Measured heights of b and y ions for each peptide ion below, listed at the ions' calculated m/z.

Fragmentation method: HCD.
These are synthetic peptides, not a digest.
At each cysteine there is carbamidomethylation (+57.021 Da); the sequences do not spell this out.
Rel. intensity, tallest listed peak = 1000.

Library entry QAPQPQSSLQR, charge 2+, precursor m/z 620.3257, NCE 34
175.119  60 y1
200.103  59 b2
297.156  49 b3
303.178  13 y2
408.222  145 y7^2+
416.262  10 y3
425.214  10 b4
472.251  3 y8^2+
503.294  28 y4
520.778  79 y9^2+
556.296  28 y10^2+
590.326  94 y5
718.384  46 y6
815.437  1000 y7
943.496  37 y8
1040.548  471 y9
1111.585  10 y10

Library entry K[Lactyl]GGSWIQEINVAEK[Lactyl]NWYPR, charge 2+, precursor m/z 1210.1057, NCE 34
175.119  439 y1
258.145  181 b2
272.172  407 y2
315.166  394 b3
402.198  302 b4
435.235  230 y3
588.278  174 b5
621.314  139 y4
701.362  104 b6
735.357  243 y5
935.473  328 y6
958.463  80 b8
1064.516  305 y7
1135.553  729 y8
1234.621  302 y9
1348.664  1000 y10
1461.749  586 y11
1590.791  498 y12
1718.850  628 y13
1831.934  219 y14

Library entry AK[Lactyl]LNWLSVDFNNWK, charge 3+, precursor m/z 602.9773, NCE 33
147.113  153 y1
272.160  721 b2
333.192  244 y2
343.187  25 b5^2+
354.677  14 y5^2+
385.245  299 b3
443.245  27 b7^2+
447.235  195 y3
499.287  314 b4
561.278  265 y4
685.367  900 b5
708.346  451 y5
798.451  54 b6
823.373  1000 y6
868.444  58 y13^2+
885.483  29 b7
922.442  254 y7
1009.474  970 y8
1122.558  39 y9

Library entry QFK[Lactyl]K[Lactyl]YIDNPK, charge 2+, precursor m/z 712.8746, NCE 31
147.113  349 y1
244.166  1000 y2
276.134  185 b2
358.208  456 y3
375.195  26 y6^2+
473.235  444 y4
475.253  90 y7^2+
476.250  292 b3
575.311  168 y8^2+
586.320  477 y5
676.366  3 b4
749.383  944 y6
949.499  707 y7
1149.615  296 y8
1278.636  12 b9
1296.683  77 y9